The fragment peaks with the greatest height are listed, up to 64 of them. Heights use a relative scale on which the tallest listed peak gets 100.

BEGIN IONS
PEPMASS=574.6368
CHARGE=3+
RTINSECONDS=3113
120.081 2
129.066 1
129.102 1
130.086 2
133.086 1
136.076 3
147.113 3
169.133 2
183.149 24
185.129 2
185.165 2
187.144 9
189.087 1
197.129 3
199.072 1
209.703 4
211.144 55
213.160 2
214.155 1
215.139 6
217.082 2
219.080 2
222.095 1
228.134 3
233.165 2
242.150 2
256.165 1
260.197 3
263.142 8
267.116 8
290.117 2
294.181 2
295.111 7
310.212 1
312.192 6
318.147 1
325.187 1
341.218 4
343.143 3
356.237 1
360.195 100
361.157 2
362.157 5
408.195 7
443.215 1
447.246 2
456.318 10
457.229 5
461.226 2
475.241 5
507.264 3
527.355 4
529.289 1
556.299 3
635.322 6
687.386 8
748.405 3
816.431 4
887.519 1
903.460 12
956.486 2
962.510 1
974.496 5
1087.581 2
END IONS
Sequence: MYIVQIASEC[Carbamidomethyl]APVIK [99%]
Mods: carbamidomethylation on C10
Chemical formula: C77H128N18O22S2
Explained intensity: 26%
Bonds covered: 12 of 14
Source protein: Probable glycogen synthase 2 (glgA2, P72623)
Location: 1-15
Neutral mass: 1720.889 Da
Stretches of unproven order: M1-Y2, P12-V13
Fragment annotation:
- 147.11: y1
- 260.20: y2
- 456.32: y4
- 527.36: y5
- 687.39: y6
- 816.43: y7
- 903.46: y8
- 974.50: y9
- 1087.58: y10
- 295.11: b2
- 408.20: b3
- 507.26: b4
- 635.32: b5
- 748.41: b6
- 129.10: y1-H2O
- 130.09: y1-NH3
- 956.49: y9-H2O
- 267.12: a2
- 310.21: internal-PVI
- 341.22: internal-IVQ
- 136.08: Y immonium

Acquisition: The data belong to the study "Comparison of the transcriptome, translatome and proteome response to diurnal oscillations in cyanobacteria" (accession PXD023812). The specimen is from Synechocystis sp. PCC 6803 substr. GT-I. The study asks why oscillating transcription under day-night cycles does not translate into oscillating protein levels in cyanobacteria. Synechocystis sp. PCC 6803 was grown in a turbidostat photobioreactor under an artificial sinusoidal day-night light regime and sampled at five diurnal time points in duplicate. The runs are the shotgun proteomics layer of a transcriptome, translatome and proteome comparison. Experimental condition: strain: PCC 6803 substrain GT-I; material: cells; medium: BG-11; setting: turbidostat photobioreactor, artificial day-night light regime, 7% CO2. The proteins underwent trypsin digestion. For these measurements the instrument was Q Exactive HF and fragmentation was done by HCD.